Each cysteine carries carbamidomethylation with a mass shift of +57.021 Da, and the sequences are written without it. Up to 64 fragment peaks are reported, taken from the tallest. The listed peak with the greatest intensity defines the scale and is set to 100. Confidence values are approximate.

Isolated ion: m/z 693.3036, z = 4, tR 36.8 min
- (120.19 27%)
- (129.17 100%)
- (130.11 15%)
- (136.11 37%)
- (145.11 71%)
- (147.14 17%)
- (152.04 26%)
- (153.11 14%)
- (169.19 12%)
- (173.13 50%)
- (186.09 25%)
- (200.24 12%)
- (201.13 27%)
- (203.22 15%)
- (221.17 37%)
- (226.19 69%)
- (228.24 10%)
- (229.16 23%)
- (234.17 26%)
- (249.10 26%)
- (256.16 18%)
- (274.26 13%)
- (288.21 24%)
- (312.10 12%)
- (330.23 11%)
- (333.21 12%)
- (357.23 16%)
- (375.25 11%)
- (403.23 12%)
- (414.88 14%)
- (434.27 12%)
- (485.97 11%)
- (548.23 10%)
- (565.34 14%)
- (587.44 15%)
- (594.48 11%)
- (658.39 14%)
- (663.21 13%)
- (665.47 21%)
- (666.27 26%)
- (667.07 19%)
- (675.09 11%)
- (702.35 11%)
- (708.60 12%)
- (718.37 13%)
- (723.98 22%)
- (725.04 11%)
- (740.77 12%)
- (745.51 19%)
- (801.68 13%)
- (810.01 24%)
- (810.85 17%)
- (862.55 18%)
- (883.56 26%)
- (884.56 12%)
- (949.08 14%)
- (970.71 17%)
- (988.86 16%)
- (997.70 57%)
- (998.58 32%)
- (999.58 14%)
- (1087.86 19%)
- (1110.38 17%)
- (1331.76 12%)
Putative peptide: TATFMPKPMFGDN[+0.9840]GSGMHCHMSLSK
How sure: very likely
Alternatives: none in contention
Mods: deamidation on N13
Elemental formula: C117H180N32O36S5
Calculated monoisotopic mass: 2769.1842 Da
Precursor mass error: +0.4 ppm
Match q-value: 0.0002
Taxon: Escherichia coli
Observed mass: 2769.185 Da
Labelled peaks: {"147.14": "y1", "234.17": "y2", "434.27": "y4", "565.34": "y5", "702.35": "y6", "862.55": "y7", "594.48": "y10^2+", "1331.76": "y12", "666.27": "y12^2+", "723.98": "y13^2+", "810.01": "y15^2+", "883.56": "y16^2+", "949.08": "y17^2+", "997.70": "y18^2+", "665.47": "y18^3+", "1110.38": "y20^2+", "173.13": "b2", "274.26": "b3", "663.21": "b12^2+", "129.17": "y1-H2O", "330.23": "y3-NH3", "548.23": "y5-NH3", "256.16": "b3-H2O", "403.23": "b4-H2O", "145.11": "a2", "120.19": "imm(F)"}

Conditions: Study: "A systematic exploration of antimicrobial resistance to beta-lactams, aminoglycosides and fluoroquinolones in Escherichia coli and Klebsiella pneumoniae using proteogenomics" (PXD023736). Biological source: Escherichia coli. Peptides were produced with trypsin as the protease. Instrument and fragmentation method: Orbitrap Fusion Lumos, HCD. Fragments were measured at unit resolution, so match them within 0.5 m/z.